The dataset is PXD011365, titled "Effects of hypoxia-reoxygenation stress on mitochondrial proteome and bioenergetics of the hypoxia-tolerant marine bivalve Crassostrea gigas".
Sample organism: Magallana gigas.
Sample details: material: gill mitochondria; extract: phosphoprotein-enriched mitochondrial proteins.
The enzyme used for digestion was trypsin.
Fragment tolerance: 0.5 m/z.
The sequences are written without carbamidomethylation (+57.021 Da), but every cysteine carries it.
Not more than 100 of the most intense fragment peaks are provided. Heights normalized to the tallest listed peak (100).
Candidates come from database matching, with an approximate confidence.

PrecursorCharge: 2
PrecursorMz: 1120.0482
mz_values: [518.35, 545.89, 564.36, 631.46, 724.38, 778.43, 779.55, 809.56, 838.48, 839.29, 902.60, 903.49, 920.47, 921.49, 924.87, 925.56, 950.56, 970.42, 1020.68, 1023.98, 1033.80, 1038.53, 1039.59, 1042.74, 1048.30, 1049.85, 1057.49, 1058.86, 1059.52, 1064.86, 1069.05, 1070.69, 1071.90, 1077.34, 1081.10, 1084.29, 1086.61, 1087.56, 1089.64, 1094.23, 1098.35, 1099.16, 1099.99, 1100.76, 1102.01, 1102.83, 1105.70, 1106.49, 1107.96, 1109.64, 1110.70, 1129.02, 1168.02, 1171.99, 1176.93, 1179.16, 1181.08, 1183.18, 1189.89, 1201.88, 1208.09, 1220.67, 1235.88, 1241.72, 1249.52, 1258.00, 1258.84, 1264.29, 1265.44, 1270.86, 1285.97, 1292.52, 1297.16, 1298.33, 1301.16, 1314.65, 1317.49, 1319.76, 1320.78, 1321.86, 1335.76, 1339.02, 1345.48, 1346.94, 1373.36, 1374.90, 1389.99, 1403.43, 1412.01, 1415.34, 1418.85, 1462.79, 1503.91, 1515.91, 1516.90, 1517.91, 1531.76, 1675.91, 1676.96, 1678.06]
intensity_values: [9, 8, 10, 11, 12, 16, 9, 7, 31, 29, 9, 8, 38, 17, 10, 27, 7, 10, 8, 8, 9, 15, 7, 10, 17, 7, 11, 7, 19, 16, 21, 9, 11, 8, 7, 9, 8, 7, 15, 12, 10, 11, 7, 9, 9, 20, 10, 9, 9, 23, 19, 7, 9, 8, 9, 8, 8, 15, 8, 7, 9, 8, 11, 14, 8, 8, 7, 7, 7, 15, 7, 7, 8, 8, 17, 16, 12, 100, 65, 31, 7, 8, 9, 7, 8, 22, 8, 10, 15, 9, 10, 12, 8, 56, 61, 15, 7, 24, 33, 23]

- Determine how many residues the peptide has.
  It has 20 residues.

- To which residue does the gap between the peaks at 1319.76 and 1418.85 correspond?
  Gap of 99.09 observed, consistent with residue mass 99.07 for valine (V).

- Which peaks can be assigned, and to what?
  y5 = 518.35, y6 = 631.46, y7 = 778.43, y8 = 925.56, y9 = 1038.53, y10 = 1109.64, y12 = 1319.76, y13 = 1418.85, y14 = 1515.91, y15 = 1675.91, y15++ = 838.48, b5 = 564.36, b6 = 724.38, b8 = 920.47, b12 = 1314.65, y9-H2O = 1020.68, y7 13C = 779.55, b8 13C = 921.49, y9 13C = 1039.59, y10 13C = 1110.70, y12 13C = 1320.78, y14 13C = 1516.90

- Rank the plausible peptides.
  * SDDFVCPVPIALFFINGDGR (confident, 99%)

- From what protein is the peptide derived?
  Allene oxide synthase-lipoxygenase protein (A0A8W8LDK4), residues 295 to 314; it is shared, with other genes numbering 1.